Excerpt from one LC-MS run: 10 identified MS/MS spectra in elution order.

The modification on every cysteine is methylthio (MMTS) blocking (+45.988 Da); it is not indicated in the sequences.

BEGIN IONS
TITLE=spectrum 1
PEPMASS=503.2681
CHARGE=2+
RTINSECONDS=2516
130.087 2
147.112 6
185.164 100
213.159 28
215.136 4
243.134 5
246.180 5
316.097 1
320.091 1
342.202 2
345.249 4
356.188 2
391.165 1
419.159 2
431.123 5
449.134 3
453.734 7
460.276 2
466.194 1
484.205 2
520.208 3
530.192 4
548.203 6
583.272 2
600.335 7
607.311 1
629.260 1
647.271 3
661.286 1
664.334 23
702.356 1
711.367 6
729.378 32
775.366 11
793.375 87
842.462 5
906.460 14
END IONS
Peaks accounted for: 130.087 is y1-NH3, 147.112 is y1, 185.164 is a2, 213.159 is b2, 243.134 is int. IE, 246.180 is y2, 320.091 is int. GM(+15.99)D, 342.202 is b3, 345.249 is y3, 419.159 is int. GM(+15.99)DV, 449.134 is int. EGM(+15.99)D, 453.734 is y8 2+, 460.276 is y4, 600.335 is y6-CH4SO, 607.311 is y5, 661.286 is b6, 664.334 is y6, 729.378 is y7-CH4SO, 775.366 is y7-H2O, 793.375 is y7, 842.462 is y8-CH4SO, 906.460 is y8
ID: VIEGM(+15.99)DVVK
Chance of being right: 0.99
Mods: oxidation on M5
Stretches of unproven order: none

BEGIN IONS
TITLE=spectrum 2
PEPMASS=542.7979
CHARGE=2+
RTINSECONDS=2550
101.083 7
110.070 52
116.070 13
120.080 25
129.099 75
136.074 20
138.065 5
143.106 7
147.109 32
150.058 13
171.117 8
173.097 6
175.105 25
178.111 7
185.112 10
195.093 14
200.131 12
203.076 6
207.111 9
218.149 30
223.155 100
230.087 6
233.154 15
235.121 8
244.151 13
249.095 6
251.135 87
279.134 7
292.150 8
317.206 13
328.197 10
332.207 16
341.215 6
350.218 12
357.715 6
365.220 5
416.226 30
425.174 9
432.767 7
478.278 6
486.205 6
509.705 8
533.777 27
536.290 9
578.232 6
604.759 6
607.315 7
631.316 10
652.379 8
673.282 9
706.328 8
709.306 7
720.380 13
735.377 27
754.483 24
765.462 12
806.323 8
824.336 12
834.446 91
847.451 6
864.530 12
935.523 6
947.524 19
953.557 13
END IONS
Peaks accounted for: 110.070 is H immonium, 120.080 is F immonium, 218.149 is y2, 223.155 is a2, 332.207 is b3-H2O, 341.215 is int. IVGA, 350.218 is b3, 365.220 is y3, 478.278 is b5, 536.290 is y5, 607.315 is y6, 720.380 is b8, 735.377 is y8, 834.446 is y9, 947.524 is y10
ID: HIVGAAGNFAK
Chance of being right: 0.99
Mods: none
Stretches of unproven order: G4-A5, G7-N8, A10-K11

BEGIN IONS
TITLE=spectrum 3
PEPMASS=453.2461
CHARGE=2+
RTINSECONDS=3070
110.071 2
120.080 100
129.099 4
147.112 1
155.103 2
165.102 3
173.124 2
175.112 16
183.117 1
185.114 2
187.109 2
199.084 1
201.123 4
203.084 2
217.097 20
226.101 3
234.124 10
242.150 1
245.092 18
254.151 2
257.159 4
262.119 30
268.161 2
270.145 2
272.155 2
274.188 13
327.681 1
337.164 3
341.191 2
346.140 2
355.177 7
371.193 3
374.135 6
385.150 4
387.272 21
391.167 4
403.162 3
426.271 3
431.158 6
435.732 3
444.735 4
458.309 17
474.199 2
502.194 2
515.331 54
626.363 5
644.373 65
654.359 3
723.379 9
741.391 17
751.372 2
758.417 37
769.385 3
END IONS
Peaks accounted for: 120.080 is F immonium, 234.124 is a2, 242.150 is int. GAI, 245.092 is b2-NH3, 257.159 is y2-NH3, 262.119 is b2, 274.188 is y2, 371.193 is int. EGAI, 374.135 is b3-NH3, 387.272 is y3, 431.158 is b4-NH3, 444.735 is parent-NH3 2+, 458.309 is y4, 502.194 is b5-NH3, 515.331 is y5, 626.363 is y6-H2O, 644.373 is y6, 741.391 is y7-NH3, 758.417 is y7
ID: FNEGAIVR
Chance of being right: 0.99
Mods: none
Stretches of unproven order: V7-R8

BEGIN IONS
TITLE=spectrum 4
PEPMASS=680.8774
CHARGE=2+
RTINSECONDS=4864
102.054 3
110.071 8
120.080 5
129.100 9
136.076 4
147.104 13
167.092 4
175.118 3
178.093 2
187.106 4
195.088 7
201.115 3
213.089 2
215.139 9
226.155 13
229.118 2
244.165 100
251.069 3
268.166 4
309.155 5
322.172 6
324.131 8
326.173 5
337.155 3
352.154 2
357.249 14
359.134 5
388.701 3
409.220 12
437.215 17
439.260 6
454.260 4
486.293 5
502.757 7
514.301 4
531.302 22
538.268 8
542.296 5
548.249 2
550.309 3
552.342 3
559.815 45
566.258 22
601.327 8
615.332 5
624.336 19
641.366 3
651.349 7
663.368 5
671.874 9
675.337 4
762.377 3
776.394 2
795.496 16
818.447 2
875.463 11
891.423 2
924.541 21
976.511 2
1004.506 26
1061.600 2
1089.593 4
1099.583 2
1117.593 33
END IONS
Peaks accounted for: 102.054 is E immonium, 110.071 is H immonium, 167.092 is int. GH-CO, 195.088 is int. GH, 215.139 is a2, 226.155 is y2-H2O, 229.118 is int. VE, 244.165 is y2, 324.131 is int. EGH, 326.173 is int. PVE, 357.249 is y3, 388.701 is b7 2+, 409.220 is a4, 437.215 is b4, 454.260 is y8-NH3 2+, 486.293 is y4, 502.757 is b9 2+, 531.302 is y9 2+, 548.249 is b5-H2O, 559.815 is y10 2+, 566.258 is b5, 615.332 is y11-H2O 2+, 624.336 is y11 2+, 671.874 is parent-H2O 2+, 776.394 is b7, 795.496 is y7, 875.463 is b8, 924.541 is y8, 976.511 is a9, 1004.506 is b9, 1061.600 is y9, 1089.593 is a10, 1099.583 is b10-H2O, 1117.593 is b10
ID: LEGHELPVELPK
Chance of being right: 0.99
Mods: none
Stretches of unproven order: L6-P7, P11-K12

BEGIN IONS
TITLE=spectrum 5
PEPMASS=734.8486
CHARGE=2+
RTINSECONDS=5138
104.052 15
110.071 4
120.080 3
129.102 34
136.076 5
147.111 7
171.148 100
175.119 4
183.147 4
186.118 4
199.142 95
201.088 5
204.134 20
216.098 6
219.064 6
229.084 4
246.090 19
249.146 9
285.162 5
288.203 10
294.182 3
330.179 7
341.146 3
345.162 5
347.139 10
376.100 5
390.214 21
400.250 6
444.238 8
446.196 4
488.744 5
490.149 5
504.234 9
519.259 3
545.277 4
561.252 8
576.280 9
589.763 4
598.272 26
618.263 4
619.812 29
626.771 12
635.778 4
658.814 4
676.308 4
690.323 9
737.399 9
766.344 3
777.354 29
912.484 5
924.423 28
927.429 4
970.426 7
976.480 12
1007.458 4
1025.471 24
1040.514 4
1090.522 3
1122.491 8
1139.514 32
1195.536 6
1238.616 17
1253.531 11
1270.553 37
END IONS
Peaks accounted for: 104.052 is M immonium, 120.080 is F immonium, 129.102 is y1-H2O, 147.111 is y1, 171.148 is a2, 199.142 is b2, 204.134 is y2, 216.098 is int. NT, 246.090 is int. MN, 345.162 is int. VMN, 347.139 is int. MNT, 390.214 is y3, 504.234 is y9-H2O 2+, 519.259 is y4, 545.277 is b5, 561.252 is y10-H2O 2+, 576.280 is y5, 626.771 is y11-H2O 2+, 635.778 is y11 2+, 676.308 is y12-H2O 2+, 690.323 is y6, 777.354 is y7, 924.423 is y8, 1007.458 is y9-H2O, 1025.471 is y9, 1122.491 is y10-NH3, 1139.514 is y10, 1253.531 is y11-NH3, 1270.553 is y11
ID: VVMNTFSNGEWGK
Chance of being right: 0.99
Mods: none
Stretches of unproven order: none

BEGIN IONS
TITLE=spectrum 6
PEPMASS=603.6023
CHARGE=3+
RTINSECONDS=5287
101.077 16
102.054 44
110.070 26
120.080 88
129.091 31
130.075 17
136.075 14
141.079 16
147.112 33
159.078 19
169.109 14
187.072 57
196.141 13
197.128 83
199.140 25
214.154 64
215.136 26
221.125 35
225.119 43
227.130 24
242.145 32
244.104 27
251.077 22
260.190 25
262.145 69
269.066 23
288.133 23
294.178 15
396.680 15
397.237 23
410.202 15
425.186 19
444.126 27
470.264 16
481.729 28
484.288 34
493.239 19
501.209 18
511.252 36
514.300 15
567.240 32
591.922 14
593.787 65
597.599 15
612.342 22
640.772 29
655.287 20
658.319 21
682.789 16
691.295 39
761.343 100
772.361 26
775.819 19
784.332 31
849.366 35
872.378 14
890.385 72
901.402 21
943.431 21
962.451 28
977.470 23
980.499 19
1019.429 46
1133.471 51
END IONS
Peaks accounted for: 102.054 is E immonium, 110.070 is H immonium, 120.080 is F immonium, 147.112 is y1, 187.072 is int. GE, 214.154 is a2, 410.202 is b4-H2O, 484.288 is y4, 501.209 is y8-H2O 2+, 511.252 is b5-H2O, 567.240 is y9 2+, 597.599 is parent-H2O 3+, 612.342 is y5, 640.772 is y10 2+, 658.319 is b6-H2O, 682.789 is y11-NH3 2+, 691.295 is y11 2+, 761.343 is y6, 772.361 is b7-H2O, 775.819 is y13-NH3 2+, 784.332 is y13 2+, 872.378 is y7-H2O, 890.385 is y7, 901.402 is b8-H2O, 1019.429 is y8, 1133.471 is y9
ID: QLGETFNEECQSHLK
Chance of being right: 0.99
Mods: only the fixed ones
Stretches of unproven order: Q1-L2, G3-E4, S12-L14

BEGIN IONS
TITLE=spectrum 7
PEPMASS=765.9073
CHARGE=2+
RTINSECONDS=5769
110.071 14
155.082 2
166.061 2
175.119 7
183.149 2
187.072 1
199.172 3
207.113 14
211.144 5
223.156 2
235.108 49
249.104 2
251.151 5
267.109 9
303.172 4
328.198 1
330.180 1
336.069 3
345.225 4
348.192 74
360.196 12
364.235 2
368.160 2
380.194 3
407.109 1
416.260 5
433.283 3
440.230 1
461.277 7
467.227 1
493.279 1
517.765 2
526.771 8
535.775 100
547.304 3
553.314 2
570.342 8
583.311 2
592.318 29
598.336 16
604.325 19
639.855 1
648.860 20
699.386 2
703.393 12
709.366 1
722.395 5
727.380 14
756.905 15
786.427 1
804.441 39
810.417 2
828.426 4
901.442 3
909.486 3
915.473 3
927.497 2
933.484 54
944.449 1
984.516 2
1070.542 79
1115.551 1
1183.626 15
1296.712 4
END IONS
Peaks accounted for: 110.071 is H immonium, 175.119 is y1, 207.113 is a2, 223.156 is int. IH-CO, 235.108 is b2, 251.151 is int. IH, 267.109 is int. HE, 328.198 is y3-NH3, 330.180 is b3-H2O, 345.225 is y3, 348.192 is b3, 364.235 is int. LIH, 368.160 is int. HET, 380.194 is int. IHE, 416.260 is y4, 433.283 is a4, 461.277 is b4, 467.227 is int. HETV, 493.279 is int. LIHE, 526.771 is y10-H2O 2+, 535.775 is y10 2+, 547.304 is y5, 570.342 is a5, 583.311 is y11-H2O 2+, 592.318 is y11 2+, 598.336 is b5, 604.325 is y6, 639.855 is y12-H2O 2+, 648.860 is y12 2+, 699.386 is a6, 703.393 is y7, 709.366 is b6-H2O, 722.395 is y13 2+, 727.380 is b6, 756.905 is parent-H2O 2+, 786.427 is y8-H2O, 804.441 is y8, 810.417 is b7-H2O, 828.426 is b7, 909.486 is b8-H2O, 915.473 is y9-H2O, 927.497 is b8, 933.484 is y9, 984.516 is b9, 1070.542 is y10, 1115.551 is b10, 1183.626 is y11, 1296.712 is y12
ID: SFLIHETVGMAGIR
Chance of being right: 0.99
Mods: none
Stretches of unproven order: G12-I13

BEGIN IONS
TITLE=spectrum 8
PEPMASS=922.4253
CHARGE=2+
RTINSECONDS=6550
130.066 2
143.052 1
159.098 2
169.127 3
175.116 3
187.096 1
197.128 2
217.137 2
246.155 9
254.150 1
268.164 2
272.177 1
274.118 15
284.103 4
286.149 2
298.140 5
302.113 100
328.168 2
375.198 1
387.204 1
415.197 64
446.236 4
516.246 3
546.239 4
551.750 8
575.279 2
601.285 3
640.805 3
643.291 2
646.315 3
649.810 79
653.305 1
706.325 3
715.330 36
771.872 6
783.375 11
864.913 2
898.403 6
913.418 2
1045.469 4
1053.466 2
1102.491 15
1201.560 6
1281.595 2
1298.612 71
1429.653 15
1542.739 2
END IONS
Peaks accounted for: 175.116 is y1, 197.128 is int. PV, 246.155 is y2, 254.150 is int. PVG, 274.118 is a2, 284.103 is b2-H2O, 302.113 is b2, 328.168 is int. MPV, 375.198 is y3, 387.204 is a3, 415.197 is b3, 446.236 is y4, 516.246 is int. PVGFD, 546.239 is b4, 551.750 is y10 2+, 575.279 is y5, 601.285 is y11 2+, 640.805 is y12-H2O 2+, 643.291 is b5, 646.315 is y6, 649.810 is y12 2+, 653.305 is int. PVGFDH, 706.325 is y13-H2O 2+, 715.330 is y13 2+, 771.872 is y14 2+, 783.375 is y7, 864.913 is y15 2+, 898.403 is y8, 913.418 is parent-H2O 2+, 1045.469 is y9, 1102.491 is y10, 1201.560 is y11, 1281.595 is y12-NH3, 1298.612 is y12, 1429.653 is y13, 1542.739 is y14
ID: DWIMPVGFDHAEAEAR
Chance of being right: 0.99
Mods: none
Stretches of unproven order: none

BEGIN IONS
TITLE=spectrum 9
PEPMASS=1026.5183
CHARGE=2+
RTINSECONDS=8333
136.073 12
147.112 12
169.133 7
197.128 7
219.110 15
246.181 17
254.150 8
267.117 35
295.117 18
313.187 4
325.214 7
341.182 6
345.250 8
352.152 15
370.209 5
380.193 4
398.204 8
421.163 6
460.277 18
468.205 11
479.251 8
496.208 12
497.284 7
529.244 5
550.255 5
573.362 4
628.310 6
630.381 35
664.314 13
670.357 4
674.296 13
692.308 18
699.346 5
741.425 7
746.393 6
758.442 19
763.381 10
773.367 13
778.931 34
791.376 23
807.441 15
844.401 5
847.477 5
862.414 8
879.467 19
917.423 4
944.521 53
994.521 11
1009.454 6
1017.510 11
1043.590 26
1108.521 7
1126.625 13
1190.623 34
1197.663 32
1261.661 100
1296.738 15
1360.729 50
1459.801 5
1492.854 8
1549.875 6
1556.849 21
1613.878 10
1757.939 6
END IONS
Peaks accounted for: 147.112 is y1, 169.133 is int. PV-CO, 197.128 is int. PV, 246.181 is y2, 254.150 is int. GPV, 267.117 is a2, 341.182 is int. SGPV, 345.250 is y3, 460.277 is y4, 573.362 is y5, 630.381 is y6, 664.314 is a7, 674.296 is b7-H2O, 692.308 is b7, 758.442 is y7, 763.381 is a8, 773.367 is b8-H2O, 778.931 is y14 2+, 791.376 is b8, 807.441 is y15 2+, 844.401 is b9-H2O, 862.414 is b9, 879.467 is y17 2+, 944.521 is y8, 994.521 is parent-CH4SO 2+, 1009.454 is b10, 1017.510 is parent-H2O 2+, 1043.590 is y9, 1108.521 is b11, 1126.625 is y10-CH4SO, 1190.623 is y10, 1197.663 is y11-CH4SO, 1261.661 is y11, 1296.738 is y12-CH4SO, 1360.729 is y12, 1459.801 is y13, 1492.854 is y14-CH4SO, 1549.875 is y15-CH4SO, 1556.849 is y14, 1613.878 is y15, 1757.939 is y17
ID: YMGSGPVVAM(+15.99)VWQGLDVVK
Chance of being right: 0.99
Mods: oxidation on M10
Stretches of unproven order: Y1-M2, G3-S4

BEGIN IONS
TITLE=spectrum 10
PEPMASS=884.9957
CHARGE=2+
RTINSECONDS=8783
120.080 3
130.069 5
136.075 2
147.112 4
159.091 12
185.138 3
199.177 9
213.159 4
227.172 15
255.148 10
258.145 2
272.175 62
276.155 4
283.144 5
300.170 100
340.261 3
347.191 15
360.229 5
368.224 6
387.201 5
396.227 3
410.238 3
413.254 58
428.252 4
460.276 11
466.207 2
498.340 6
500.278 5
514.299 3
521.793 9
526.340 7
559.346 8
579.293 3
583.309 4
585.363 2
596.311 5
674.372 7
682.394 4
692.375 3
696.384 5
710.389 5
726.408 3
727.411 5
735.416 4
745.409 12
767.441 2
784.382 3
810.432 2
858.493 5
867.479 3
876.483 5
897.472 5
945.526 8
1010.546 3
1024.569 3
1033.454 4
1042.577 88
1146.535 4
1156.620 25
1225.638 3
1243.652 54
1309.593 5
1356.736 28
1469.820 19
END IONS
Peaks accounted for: 147.112 is y1, 159.091 is W immonium, 213.159 is int. VI, 258.145 is y2-H2O, 272.175 is a2, 276.155 is y2, 300.170 is b2, 340.261 is int. LLL, 347.191 is y3, 413.254 is b3, 428.252 is int. LLSN, 460.276 is y4, 498.340 is a4, 521.793 is y10 2+, 526.340 is b4, 559.346 is y5, 583.309 is int. PSLADV, 674.372 is y6, 710.389 is b6-NH3, 726.408 is y14-H2O 2+, 727.411 is b6, 735.416 is y14 2+, 745.409 is y7, 858.493 is y8, 876.483 is parent-NH3 2+, 945.526 is y9, 1042.577 is y10, 1156.620 is y11, 1225.638 is y12-H2O, 1243.652 is y12, 1356.736 is y13, 1469.820 is y14
ID: WLLLSNPSLADVIAEK
Chance of being right: 0.99
Mods: none
Stretches of unproven order: W1-L2

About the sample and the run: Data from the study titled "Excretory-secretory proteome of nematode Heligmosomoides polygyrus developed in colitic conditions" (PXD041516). Sample: Heligmosomoides polygyrus bakeri. The sample: material: excretory-secretory products; time: L4 stage (6 days post infection). Protein digestion was performed with trypsin. Spectra from LTQ Orbitrap Elite.